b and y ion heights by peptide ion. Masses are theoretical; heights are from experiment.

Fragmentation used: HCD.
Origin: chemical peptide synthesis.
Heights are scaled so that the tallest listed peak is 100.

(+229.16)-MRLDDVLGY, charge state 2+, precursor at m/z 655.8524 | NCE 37
182.081 11 y_1
239.103 10 y_2
352.187 1 y_3
373.215 19 b_4++
430.729 100 b_5++
480.263 17 b_6++
536.805 13 b_7++
565.315 8 b_8++
745.423 4 b_4
860.450 33 b_5
959.518 12 b_6
1072.602 3 b_7
1129.624 3 b_8

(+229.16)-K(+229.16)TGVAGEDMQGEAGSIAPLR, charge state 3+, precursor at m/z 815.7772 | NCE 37
175.119 13 y_1
373.252 5 b_3++
385.256 12 y_3
422.786 20 b_4++
456.293 8 y_4
458.305 14 b_5++
486.816 8 b_6++
551.337 15 b_7++
569.377 6 y_5
587.428 3 b_1
608.851 100 b_8++
656.409 5 y_6
674.371 14 b_9++
713.430 17 y_7
738.400 21 b_10++
745.497 4 b_3
766.911 11 b_11++
784.468 29 y_8
831.432 14 b_12++
844.566 5 b_4
866.951 4 b_13++
913.510 8 y_9
938.977 6 b_15++
970.532 30 y_10
1098.590 11 y_11
1101.667 3 b_7
1136.106 5 b_19++
1216.694 7 b_8
1229.631 8 y_12
1344.658 3 y_13

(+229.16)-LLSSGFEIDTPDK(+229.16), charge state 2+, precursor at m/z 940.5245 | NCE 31
343.254 47 b_1
376.276 96 y_1
456.338 44 b_2
491.303 4 y_2
543.370 25 b_3
588.355 61 y_3
630.402 16 b_4
687.424 13 b_5
689.403 100 y_4
804.430 26 y_5
834.492 16 b_6
917.514 20 y_6
963.535 33 b_7
1046.557 12 y_7
1076.619 19 b_8
1191.646 82 b_9
1193.625 7 y_8
1250.647 14 y_9
1292.694 24 b_10
1337.679 12 y_10
1424.711 22 y_11
1504.773 29 b_12
1537.795 17 y_12

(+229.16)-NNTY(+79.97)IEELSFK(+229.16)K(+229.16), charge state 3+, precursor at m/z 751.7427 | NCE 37
344.213 57 b_1
367.270 11 y_2++
376.276 100 y_1
440.805 30 y_3++
458.256 36 b_2
484.321 64 y_4++
540.863 71 y_5++
559.304 26 b_3
605.384 31 y_6++
669.905 22 y_7++
726.447 25 y_8++
733.534 20 y_2
802.333 30 b_4
847.962 17 y_9++
880.602 20 y_3
898.486 20 y_10++
915.417 27 b_5
939.476 14 b_11++
955.507 21 y_11++
967.634 39 y_4
1044.460 23 b_6
1173.503 26 b_7
1209.761 8 y_6
1338.803 13 y_7

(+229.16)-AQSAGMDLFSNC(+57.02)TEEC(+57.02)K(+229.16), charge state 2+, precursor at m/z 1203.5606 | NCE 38
301.207 59 b_1
376.276 54 y_1
429.266 55 b_2
516.298 41 b_3
536.306 43 y_2
587.335 32 b_4
644.357 39 b_5
665.349 28 y_3
775.397 16 b_6
794.392 12 y_4
890.424 100 b_7
895.439 11 y_5
1003.508 22 b_8
1055.470 13 y_6
1150.576 11 b_9
1169.513 9 y_7
1237.608 6 b_10
1256.545 17 y_8
1351.651 6 b_11
1403.613 10 y_9
1516.697 6 y_10

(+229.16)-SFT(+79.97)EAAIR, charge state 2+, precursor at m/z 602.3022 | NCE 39
175.119 100 y_1
288.203 13 y_2
317.202 23 b_1
359.240 11 y_3
430.277 51 y_4
464.271 12 b_2
559.320 26 y_5
774.327 4 b_4
845.364 5 b_5
916.401 6 b_6

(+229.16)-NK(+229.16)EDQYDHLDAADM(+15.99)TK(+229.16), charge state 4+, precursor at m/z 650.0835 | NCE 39
344.213 1 b_1
351.239 2 b_2++
376.276 25 y_1
415.760 5 b_3++
473.274 36 b_4++
477.323 24 y_2
496.921 37 b_8+++
534.616 5 b_9+++
537.303 17 b_5++
572.958 84 b_10+++
596.637 13 b_11+++
618.835 10 b_6++
620.316 5 b_12+++
624.359 5 y_3
658.658 9 b_13+++
676.348 100 b_7++
739.386 5 y_4
744.878 15 b_8++
801.420 1 b_9++
810.423 3 y_5
858.933 5 b_10++
881.460 2 y_6
894.452 1 b_11++
945.541 1 b_4
987.484 1 b_13++
996.487 2 y_7

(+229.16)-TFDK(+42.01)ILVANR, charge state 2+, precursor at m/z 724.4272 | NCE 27
175.119 41 y_1
289.162 7 y_2
331.218 40 b_1
360.199 24 y_3
438.755 9 b_5++
459.267 15 y_4
478.286 9 b_2
495.297 7 b_6++
572.352 9 y_5
593.313 100 b_3
685.436 6 y_6
763.419 12 b_4
855.541 49 y_7
876.503 15 b_5
970.568 4 y_8
989.587 11 b_6

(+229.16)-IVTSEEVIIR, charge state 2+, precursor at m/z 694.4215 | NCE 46
175.119 100 y_1
288.203 10 y_2
343.254 44 b_1
401.287 6 y_3
442.323 22 b_2
500.355 12 y_4
543.370 12 b_3
629.398 5 y_5
630.402 16 b_4
759.445 26 b_5
845.473 3 y_7
888.488 21 b_6
946.520 2 y_8
987.556 3 b_7
1045.589 2 y_9

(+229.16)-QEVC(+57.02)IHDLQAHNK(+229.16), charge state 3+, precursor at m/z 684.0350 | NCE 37
314.192 17 y_3++
349.711 7 y_4++
358.229 12 b_1
376.276 38 y_1
470.282 9 y_6++
487.271 19 b_2
490.319 70 y_2
498.760 23 b_6++
527.796 4 y_7++
556.274 100 b_7++
586.340 27 b_3
596.325 10 y_8++
612.816 19 b_8++
627.378 45 y_3
676.845 22 b_9++
698.415 38 y_4
712.364 9 b_10++
746.370 59 b_4
826.473 18 y_5
859.455 47 b_5
939.557 12 y_6
996.513 5 b_6
1054.584 12 y_7
1111.540 15 b_7
1352.683 4 b_9

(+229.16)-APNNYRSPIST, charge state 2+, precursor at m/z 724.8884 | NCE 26
207.098 2 y_2
301.207 61 b_1
417.234 4 y_4
473.259 14 b_6++
504.266 3 y_5
512.303 2 b_3
516.775 20 b_7++
574.788 9 y_10++
621.843 23 b_9++
626.346 5 b_4
660.367 2 y_6
665.359 29 b_10++
789.409 6 b_5
823.431 4 y_7
937.474 2 y_8
1051.517 2 y_9
1148.569 100 y_10

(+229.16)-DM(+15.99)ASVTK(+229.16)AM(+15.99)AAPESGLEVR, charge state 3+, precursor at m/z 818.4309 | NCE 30
175.119 49 y_1
274.187 100 y_2
345.197 36 b_1
403.230 3 y_3
443.735 3 y_8++
492.233 4 b_2
516.314 2 y_4
563.270 3 b_3
573.336 9 y_5
604.341 18 b_7++
639.860 19 b_8++
650.302 3 b_4
660.367 32 y_6
713.378 12 b_9++
748.896 12 b_10++
784.415 34 b_11++
789.410 2 y_7
802.437 12 y_13++
852.961 4 y_14++
886.463 55 y_8
897.463 6 b_13++
902.495 5 y_15++
940.979 2 b_14++
946.011 4 y_16++
957.500 16 y_9
969.489 6 b_15++
981.530 7 y_17++
1026.031 3 b_16++
1028.537 21 y_10
1090.553 10 b_17++
1140.087 4 b_18++
1246.610 4 y_12